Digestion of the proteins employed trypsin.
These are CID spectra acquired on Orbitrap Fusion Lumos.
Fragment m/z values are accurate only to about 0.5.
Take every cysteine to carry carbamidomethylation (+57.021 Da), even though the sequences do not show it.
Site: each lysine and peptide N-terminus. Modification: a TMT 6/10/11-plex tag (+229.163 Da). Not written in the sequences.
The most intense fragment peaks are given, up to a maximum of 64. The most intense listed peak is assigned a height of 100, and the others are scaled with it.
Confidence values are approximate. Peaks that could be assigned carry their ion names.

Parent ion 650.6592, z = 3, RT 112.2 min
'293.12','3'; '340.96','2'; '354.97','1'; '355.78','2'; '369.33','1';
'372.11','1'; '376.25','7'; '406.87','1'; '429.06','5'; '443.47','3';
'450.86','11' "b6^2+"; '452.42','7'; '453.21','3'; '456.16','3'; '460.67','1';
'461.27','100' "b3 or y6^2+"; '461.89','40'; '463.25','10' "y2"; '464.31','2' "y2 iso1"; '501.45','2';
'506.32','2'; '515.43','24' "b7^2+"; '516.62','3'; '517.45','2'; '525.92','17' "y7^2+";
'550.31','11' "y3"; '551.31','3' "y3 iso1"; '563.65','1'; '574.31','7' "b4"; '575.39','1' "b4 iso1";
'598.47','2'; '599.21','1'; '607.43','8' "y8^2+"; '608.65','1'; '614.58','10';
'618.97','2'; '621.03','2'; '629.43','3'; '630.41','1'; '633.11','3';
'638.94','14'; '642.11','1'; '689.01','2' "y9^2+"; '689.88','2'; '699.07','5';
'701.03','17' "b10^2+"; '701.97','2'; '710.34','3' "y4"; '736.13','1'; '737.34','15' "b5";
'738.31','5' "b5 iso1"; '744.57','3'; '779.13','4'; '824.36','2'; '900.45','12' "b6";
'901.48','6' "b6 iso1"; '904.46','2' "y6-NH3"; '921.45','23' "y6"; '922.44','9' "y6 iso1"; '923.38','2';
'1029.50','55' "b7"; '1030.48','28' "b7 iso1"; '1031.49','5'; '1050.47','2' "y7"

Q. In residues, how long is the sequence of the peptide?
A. 13 residues long.

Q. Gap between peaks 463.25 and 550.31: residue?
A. It works out to 87.06, which fits serine (S) (residue mass 87.03).

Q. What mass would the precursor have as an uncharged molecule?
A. It comes to 1948.956 Da, via (m/z − 1.00728) × 3.

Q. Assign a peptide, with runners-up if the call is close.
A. SSGIYYEPNCSSK
Conf.: 0.99
Close rivals: nothing close

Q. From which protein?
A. Procathepsin L (Ctsl, P07154), residues 260 to 272.

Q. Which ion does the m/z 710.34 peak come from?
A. The annotation at m/z 710.34 is y4, which stands for the last 4 residues (CSSK), charge 1+.

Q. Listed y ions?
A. y2, y3, y4, y6, y7, y8 and y9.

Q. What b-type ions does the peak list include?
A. b4, b5, b6, b7 and b10.